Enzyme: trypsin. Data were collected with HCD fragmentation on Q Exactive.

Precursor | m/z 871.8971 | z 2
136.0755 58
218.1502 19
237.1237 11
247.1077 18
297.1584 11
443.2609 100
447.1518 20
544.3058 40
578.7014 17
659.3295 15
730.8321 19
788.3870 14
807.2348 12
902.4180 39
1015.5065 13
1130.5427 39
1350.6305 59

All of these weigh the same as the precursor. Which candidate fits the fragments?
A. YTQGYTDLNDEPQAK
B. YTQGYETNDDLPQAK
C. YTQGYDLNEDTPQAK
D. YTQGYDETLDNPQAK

C - YTQGYDLNEDTPQAK.

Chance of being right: 99%
Matched peaks:
136.0755	Y immonium
218.1502	y2
237.1237	a2
247.1077	b2-18
297.1584	int(PQA)
443.2609	y4
544.3058	y5
659.3295	y6
730.8321	y13-18^2
788.3870	y7
902.4180	y8
1015.5065	y9
1130.5427	y10
1350.6305	y12